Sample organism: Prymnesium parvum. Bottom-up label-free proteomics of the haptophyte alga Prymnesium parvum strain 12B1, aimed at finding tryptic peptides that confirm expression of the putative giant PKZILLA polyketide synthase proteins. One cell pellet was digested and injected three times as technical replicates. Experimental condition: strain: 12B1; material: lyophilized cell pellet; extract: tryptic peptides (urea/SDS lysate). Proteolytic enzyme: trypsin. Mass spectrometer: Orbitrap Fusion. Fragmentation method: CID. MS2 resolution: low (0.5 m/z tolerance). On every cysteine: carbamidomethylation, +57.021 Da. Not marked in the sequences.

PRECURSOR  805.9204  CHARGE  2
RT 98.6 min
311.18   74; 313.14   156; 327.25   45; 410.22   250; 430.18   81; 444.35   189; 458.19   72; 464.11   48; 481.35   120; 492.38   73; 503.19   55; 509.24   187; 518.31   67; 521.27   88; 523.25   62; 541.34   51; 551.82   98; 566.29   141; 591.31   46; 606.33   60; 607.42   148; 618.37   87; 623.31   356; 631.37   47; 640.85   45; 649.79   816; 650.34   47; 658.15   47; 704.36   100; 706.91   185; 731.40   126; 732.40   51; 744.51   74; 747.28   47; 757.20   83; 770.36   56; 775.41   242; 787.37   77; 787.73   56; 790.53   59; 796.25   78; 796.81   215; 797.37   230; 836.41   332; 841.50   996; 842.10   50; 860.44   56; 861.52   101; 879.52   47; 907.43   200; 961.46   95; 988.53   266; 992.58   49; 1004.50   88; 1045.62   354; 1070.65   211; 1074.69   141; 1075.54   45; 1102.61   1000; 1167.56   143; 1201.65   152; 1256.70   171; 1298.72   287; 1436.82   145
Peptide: [+27.9949]-GINPVGGFPHYGLVR
Confidence: strong
Precursor mass error: -6.4 ppm
Cleavages seen: 11 of 14
Species: Prymnesium parvum
Order not shown by the fragments: G1-I2, G12-V14
Fragment assignments: 1102.61 (y10) | 841.50 (y7) | 649.79 (y12(2+)) | 623.31 (b7) | 1045.62 (y9) | 1298.72 (y12) | 988.53 (y8) | 410.22 (b4) | 796.81 (p-H2O(2+)) | 444.35 (y4) | 509.24 (b5) | 706.91 (y13(2+)) | 313.14 (b3) | 1201.65 (y11) | 607.42 (y5) | 1436.82 (b14) | 1167.56 (b11) | 566.29 (b6) | 481.35 (a5) | 551.82 (y10(2+)) | 1004.50 (b10) | 744.51 (y6) | 492.38 (b5-NH3) | 523.25 (y9(2+)) | 606.33 (b7-NH3) | 770.36 (b8)